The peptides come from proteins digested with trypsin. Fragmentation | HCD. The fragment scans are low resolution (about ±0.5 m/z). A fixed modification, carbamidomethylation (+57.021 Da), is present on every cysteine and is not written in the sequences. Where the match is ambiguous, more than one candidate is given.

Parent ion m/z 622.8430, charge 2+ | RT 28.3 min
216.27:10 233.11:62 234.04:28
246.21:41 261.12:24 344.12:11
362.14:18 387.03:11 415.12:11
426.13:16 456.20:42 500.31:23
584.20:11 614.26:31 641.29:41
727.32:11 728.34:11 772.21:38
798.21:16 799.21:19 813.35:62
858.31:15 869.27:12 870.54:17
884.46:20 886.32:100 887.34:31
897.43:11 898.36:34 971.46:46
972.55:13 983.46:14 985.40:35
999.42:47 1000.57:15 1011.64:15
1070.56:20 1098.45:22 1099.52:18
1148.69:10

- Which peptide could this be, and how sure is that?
  - RALDQGMNIVK | 0.99

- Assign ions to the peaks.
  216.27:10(none) 233.11:62(none) 234.04:28(none)
246.21:41(y2) 261.12:24(none) 344.12:11(none)
362.14:18(none) 387.03:11(none) 415.12:11(none)
426.13:16(none) 456.20:42(b4) 500.31:23(b9 2+ or y9-H2O 2+)
584.20:11(b5) 614.26:31(none) 641.29:41(b6)
727.32:11(none) 728.34:11(none) 772.21:38(b7)
798.21:16(none) 799.21:19(none) 813.35:62(none)
858.31:15(a8) 869.27:12(b8-NH3) 870.54:17(none)
884.46:20(none) 886.32:100(b8) 887.34:31(b8 isotope)
897.43:11(none) 898.36:34(none) 971.46:46(none)
972.55:13(none) 983.46:14(none) 985.40:35(none)
999.42:47(b9) 1000.57:15(b9 isotope) 1011.64:15(none)
1070.56:20(y10-H2O or a10) 1098.45:22(b10) 1099.52:18(b10 isotope)
1148.69:10(none)

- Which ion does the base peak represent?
  m/z 886.32 is assigned as b8, that is, the first 8 residues (RALDQGMN), charge 1+.

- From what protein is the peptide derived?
  Tryptophan synthase alpha chain (trpA, P07601), residues 64 to 74.

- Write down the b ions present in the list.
  b4, b5, b6, b7, b8, b9 and b10.